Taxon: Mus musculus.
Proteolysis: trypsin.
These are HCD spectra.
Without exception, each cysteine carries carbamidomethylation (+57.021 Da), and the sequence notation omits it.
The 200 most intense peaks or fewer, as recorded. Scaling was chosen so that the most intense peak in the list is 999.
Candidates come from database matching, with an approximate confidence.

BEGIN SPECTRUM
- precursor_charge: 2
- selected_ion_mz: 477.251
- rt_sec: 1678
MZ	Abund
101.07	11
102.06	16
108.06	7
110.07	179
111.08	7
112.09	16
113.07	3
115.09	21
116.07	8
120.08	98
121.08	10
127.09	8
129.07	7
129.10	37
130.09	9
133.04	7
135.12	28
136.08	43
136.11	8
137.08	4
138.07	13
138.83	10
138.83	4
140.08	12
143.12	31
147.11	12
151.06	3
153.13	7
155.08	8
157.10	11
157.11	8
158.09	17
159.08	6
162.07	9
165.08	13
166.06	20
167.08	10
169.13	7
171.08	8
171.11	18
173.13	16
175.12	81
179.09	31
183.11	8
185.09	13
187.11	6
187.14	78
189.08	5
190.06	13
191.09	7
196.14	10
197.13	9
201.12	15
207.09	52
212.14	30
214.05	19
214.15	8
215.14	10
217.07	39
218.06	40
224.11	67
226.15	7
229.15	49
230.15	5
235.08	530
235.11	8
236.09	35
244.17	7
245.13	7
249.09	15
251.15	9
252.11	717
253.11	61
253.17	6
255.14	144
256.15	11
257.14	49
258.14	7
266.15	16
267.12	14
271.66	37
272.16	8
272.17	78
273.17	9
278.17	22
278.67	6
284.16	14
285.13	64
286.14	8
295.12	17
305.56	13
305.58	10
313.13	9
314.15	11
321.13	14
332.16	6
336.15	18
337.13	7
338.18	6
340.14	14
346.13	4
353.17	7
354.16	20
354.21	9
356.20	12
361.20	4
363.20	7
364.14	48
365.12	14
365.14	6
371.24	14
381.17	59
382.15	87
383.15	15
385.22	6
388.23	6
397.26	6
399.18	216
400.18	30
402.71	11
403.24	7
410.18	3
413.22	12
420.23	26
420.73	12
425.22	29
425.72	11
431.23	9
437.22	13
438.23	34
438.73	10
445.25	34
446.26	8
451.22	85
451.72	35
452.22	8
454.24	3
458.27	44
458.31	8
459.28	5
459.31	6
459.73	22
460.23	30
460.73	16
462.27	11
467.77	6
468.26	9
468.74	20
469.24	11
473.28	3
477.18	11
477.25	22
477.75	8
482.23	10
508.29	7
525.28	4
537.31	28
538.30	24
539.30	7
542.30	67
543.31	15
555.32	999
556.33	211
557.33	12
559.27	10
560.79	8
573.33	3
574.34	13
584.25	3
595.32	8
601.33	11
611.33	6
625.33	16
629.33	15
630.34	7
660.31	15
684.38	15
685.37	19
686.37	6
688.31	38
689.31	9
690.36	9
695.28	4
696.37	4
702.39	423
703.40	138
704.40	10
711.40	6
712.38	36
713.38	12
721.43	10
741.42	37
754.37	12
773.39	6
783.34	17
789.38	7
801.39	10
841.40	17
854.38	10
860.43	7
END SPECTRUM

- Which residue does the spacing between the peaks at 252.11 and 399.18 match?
  For a gap of 147.07, the match is phenylalanine (F), with residue mass 147.07.

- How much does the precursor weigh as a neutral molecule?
  952.487 Da, i.e. (m/z − 1.00728) × 2.

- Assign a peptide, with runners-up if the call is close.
  NHFPSVPR
Est. probability: 99%

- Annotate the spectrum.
  175.12 y1, 272.17 y2, 371.24 y3, 458.27 y4, 555.32 y5, 278.17 y5++, 702.39 y6, 420.23 y7++, 252.11 b2, 399.18 b3, 157.11 y1-H2O, 158.09 y1-NH3, 255.14 y2-NH3, 354.21 y3-NH3, 537.31 y5-H2O, 538.30 y5-NH3, 684.38 y6-H2O, 685.37 y6-NH3, 235.08 b2-NH3, 381.17 b3-H2O, 382.15 b3-NH3, 224.11 a2, 468.74 p-NH3++, 477.25 p++, 157.10 int(PS-CO), 167.08 int(PS-H2O), 169.13 int(VP-CO), 185.09 int(PS), 187.11 int(SV), 197.13 int(VP), 245.13 int(FP), 257.14 int(HF-CO), 266.15 int(PSV-H2O), 284.16 int(PSV), 285.13 int(HF), 314.15 int(FPS-H2O), 332.16 int(FPS), 431.23 int(FPSV), 110.07 imm H, 112.09 imm R-NH3, 120.08 imm F, 111.08 imm H isotope, 121.08 imm F isotope, 236.09 b2-NH3 isotope, 253.11 b2 isotope, 256.15 y2-NH3 isotope, 258.14 int(HF-CO) isotope, 273.17 y2 isotope, 278.67 y5++ isotope, 286.14 int(HF) isotope, 383.15 b3-NH3 isotope, 400.18 b3 isotope, 420.73 y7++ isotope, 459.28 y4 isotope, 469.24 p-NH3++ isotope, 477.75 p++ isotope, 539.30 y5-NH3 isotope, 556.33 y5 isotope, 557.33 y5 2nd isotope, 686.37 y6-NH3 isotope, 703.40 y6 isotope, 704.40 y6 2nd isotope

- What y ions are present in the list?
  y1, y2, y3, y4, y5, y6 and y7.

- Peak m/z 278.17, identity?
  For m/z 278.17, the assignment is y5++: the last 5 residues (PSVPR), charge 2+.

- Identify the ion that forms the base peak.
  You are looking at y5 at m/z 555.32, which corresponds to the last 5 residues (PSVPR), charge 1+.